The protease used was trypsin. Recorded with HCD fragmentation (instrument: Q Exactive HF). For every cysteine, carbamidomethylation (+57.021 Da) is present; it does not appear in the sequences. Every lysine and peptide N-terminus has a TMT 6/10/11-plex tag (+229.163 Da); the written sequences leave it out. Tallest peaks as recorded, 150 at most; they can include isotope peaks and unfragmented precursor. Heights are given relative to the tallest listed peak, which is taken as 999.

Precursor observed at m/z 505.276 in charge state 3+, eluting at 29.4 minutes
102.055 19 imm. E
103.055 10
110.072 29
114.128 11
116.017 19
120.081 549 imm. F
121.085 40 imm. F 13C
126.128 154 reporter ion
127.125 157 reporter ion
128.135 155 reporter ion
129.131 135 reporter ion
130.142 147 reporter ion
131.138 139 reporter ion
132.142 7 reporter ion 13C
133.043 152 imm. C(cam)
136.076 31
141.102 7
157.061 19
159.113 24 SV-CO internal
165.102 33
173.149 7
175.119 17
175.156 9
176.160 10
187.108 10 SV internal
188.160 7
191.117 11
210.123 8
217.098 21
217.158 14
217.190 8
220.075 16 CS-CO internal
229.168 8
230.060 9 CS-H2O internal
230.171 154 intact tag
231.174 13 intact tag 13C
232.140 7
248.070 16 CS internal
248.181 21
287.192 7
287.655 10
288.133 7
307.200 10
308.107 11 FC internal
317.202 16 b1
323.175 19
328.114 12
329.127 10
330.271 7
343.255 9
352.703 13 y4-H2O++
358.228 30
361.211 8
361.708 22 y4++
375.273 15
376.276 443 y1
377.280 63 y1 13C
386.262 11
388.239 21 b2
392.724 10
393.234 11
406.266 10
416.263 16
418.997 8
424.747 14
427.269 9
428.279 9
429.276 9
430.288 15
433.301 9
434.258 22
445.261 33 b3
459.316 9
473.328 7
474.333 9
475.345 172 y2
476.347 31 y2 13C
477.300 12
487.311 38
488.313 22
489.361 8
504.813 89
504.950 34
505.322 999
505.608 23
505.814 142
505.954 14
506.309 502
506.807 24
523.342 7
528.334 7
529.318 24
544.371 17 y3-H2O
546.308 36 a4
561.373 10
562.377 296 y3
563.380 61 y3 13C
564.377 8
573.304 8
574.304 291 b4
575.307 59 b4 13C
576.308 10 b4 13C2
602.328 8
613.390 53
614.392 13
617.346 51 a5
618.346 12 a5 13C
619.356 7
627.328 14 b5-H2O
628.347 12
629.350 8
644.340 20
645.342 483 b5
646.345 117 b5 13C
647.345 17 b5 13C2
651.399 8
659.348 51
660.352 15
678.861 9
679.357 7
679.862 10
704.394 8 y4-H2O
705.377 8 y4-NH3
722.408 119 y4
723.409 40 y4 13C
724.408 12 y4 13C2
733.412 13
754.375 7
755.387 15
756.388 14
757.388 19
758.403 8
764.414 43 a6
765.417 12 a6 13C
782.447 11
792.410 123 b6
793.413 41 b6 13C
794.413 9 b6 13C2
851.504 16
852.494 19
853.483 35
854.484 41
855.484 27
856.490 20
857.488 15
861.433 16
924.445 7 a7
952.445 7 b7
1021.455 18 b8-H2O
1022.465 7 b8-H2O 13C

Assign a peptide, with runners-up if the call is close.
{"SAGEAFCSVK": "99%"}

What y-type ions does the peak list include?
y1, y2, y3 and y4.

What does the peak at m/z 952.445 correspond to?
The m/z 952.445 peak is b7, meaning the first 7 residues (SAGEAFC), charge 1+.

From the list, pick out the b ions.
b1, b2, b3, b4, b5, b6 and b7.

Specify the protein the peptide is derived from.
Interferon gamma inducible protein, isoform CRA_a (Ifi47, A6HDU9), residues 382 to 391.